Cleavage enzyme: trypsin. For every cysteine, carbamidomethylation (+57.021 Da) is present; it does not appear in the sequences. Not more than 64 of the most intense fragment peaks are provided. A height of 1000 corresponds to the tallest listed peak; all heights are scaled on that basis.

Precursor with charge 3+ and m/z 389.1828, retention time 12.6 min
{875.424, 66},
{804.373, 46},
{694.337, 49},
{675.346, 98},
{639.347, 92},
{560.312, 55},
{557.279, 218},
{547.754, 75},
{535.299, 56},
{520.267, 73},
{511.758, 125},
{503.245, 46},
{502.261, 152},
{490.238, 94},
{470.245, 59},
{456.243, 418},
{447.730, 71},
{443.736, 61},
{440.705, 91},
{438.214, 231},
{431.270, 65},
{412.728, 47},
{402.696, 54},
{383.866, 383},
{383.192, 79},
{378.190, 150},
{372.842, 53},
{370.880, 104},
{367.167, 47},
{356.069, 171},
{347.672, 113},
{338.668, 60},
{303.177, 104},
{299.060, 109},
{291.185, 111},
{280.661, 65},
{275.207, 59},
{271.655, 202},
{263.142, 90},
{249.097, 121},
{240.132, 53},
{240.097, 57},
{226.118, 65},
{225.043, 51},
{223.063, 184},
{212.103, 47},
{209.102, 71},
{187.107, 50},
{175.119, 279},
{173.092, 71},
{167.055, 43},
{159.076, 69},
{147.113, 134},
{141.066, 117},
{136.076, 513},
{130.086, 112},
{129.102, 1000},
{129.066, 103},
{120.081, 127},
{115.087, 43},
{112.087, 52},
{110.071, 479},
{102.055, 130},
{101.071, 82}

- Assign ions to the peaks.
  immonium H at 110.071; immonium R-NH3 at 112.087; a2 at 159.076; y1 at 175.119; y6-H2O++ at 338.668; y6++ at 347.672; y7++ at 383.192; y8++ at 440.705; y4 at 470.245; y9++ at 490.238; y10++ at 547.754; y5 at 557.279; y6 at 694.337

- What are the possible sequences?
  ADVDAHSTHGR
Assignment confidence: 0.99

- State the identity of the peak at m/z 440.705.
  The ion observed at m/z 440.705 is y8++. It represents the last 8 residues (DAHSTHGR), charge 2+.

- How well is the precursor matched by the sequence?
  Computed m/z 389.1830, giving -0.5 ppm error.